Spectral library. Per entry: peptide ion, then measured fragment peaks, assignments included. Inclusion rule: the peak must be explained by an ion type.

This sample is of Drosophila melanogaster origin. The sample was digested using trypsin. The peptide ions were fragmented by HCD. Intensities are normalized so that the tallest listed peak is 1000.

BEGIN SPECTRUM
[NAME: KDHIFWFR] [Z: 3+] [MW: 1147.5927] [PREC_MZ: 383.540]
mass/charge,Intensity,Ion
120.082,1000,immonium F
508.269,752,y3
655.339,620,y4
110.072,432,immonium H
322.189,313,y2
364.163,298,b3-NH3
175.120,281,y1
381.190,220,b3
159.093,208,immonium W
253.094,172,internal DH
768.421,105,y5
305.162,95,y2-NH3
306.161,83,internal FW-CO
334.155,78,internal FW
477.246,77,b4-NH3
494.273,76,b4
363.179,72,b3-H2O
366.177,64,internal DHI
225.099,64,internal DH-CO
END SPECTRUM
Confidence in the match: confident, 99%

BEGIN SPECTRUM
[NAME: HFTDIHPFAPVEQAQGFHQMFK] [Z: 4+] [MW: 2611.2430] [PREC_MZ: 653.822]
mass/charge,Intensity,Ion
110.072,1000,immonium H
533.762,383,b9²⁺
501.212,363,b4
894.433,353,y7
285.136,338,b2
751.356,325,b6
120.082,308,immonium F
614.296,294,b5
245.130,253,internal PF
101.072,251,immonium Q
217.135,244,internal PF-CO
848.414,230,b7
631.823,212,b11²⁺
257.141,206,a2
316.167,195,internal PFA
1093.530,191,y9
376.181,174,b6²⁺
1005.469,172,y8-NH3
129.103,169,y1-H2O
690.343,160,y5
147.114,153,y1
235.120,146,internal HP
723.361,145,a6
251.151,145,internal IH
696.344,143,b12²⁺
169.134,137,internal PV-CO
294.183,134,y2
197.130,124,internal PV
326.172,123,internal PVE
773.882,118,y13²⁺
1066.516,112,b9
102.056,110,immonium E
END SPECTRUM
Confidence in the match: confident, 99%

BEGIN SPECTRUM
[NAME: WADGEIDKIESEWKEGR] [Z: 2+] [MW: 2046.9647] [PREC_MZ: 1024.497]
mass/charge,Intensity,Ion
1020.478,1000,y8
1133.566,915,y9
1376.683,888,y11
1261.657,765,y10
891.434,714,y7
838.421,670,y14²⁺
232.142,570,y2
675.361,497,y5
1489.767,450,y12
1015.484,420,parent-H2O²⁺
559.216,396,b5
1028.504,364,b9
159.092,350,immonium W
895.933,348,y15²⁺
1157.547,324,b10
787.327,319,b7
361.184,311,y3
1010.495,286,b9-H2O
489.279,208,y4
644.306,202,a6
931.455,185,y16²⁺
915.427,182,b8
745.387,181,y12²⁺
230.130,168,a2
302.099,163,internal DGE
373.152,157,b3
672.304,150,b6
END SPECTRUM
Confidence in the match: confident, 99%

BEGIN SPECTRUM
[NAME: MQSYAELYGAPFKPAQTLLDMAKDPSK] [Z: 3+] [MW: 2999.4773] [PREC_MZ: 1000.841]
mass/charge,Intensity,Ion
331.199,1000,y3
260.107,939,b2
104.054,837,immonium M
373.225,681,internal PFK
129.103,674,y1-H2O
1514.799,653,y14
1090.074,501,y20²⁺ iso1
347.140,445,b3
944.512,436,y17²⁺ iso1
243.081,420,b2-NH3
1371.709,330,y25²⁺ iso1
776.401,324,y7
1089.569,323,y20²⁺
245.129,314,internal PF
446.229,311,y4
891.429,303,y8
136.077,285,immonium Y
1008.539,275,y19²⁺ iso1
329.129,272,b3-H2O
1004.509,251,y9
944.011,214,y17²⁺
217.135,203,internal PF-CO
120.081,197,immonium F
574.323,178,y5
1008.038,176,y19²⁺
823.369,171,b7
1371.197,160,y25²⁺
147.113,160,y1
451.184,158,internal SYAE
492.195,155,b4-H2O
END SPECTRUM
Confidence in the match: confident, 99%